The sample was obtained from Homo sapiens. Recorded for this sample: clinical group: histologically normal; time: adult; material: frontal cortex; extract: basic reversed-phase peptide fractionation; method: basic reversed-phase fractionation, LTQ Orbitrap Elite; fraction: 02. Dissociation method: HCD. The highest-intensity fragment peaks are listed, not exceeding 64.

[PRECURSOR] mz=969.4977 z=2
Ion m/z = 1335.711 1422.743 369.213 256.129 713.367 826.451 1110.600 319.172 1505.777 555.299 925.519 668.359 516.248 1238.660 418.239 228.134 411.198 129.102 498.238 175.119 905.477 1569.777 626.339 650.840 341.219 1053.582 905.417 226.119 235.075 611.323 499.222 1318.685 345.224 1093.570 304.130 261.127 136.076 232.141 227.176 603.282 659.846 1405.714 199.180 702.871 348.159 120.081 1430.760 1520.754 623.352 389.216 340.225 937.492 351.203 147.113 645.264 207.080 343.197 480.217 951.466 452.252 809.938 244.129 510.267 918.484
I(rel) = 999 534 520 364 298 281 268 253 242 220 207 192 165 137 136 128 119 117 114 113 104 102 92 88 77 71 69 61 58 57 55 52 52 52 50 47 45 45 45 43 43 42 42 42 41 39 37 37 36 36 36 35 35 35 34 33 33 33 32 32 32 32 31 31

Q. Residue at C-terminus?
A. That is arginine (R).

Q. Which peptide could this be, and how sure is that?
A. (+43.01)-N(+0.98)LLMSPQGQVLSAHVSGR (0.99)

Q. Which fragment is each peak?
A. 175.119 [y1]; 232.141 [y2]; 319.172 [y3]; 418.239 [y4]; 555.299 [y5]; 626.339 [y6]; 713.367 [y7]; 826.451 [y8]; 925.519 [y9]; 1053.582 [y10]; 1110.600 [y11]; 1238.660 [y12]; 1335.711 [y13]; 668.359 [y13^2+]; 1422.743 [y14]; 516.248 [b4]; 603.282 [b5]; 1520.754 [b14]; 1093.570 [y11-17]; 611.323 [y12-17^2+]; 1318.685 [y13-17]; 659.846 [y13-17^2+]; 1405.714 [y14-17]; 702.871 [y14-18^2+]; 498.238 [b4-18]; 499.222 [b4-17]; 244.129 [a2]; 199.180 [LL-28 internal]; 226.119 [PQ internal]; 227.176 [LL internal]; 228.134 [QV internal]; 341.219 [QVL internal]; 411.198 [PQGQ internal]; 510.267 [PQGQV internal]; 623.352 [PQGQVL internal]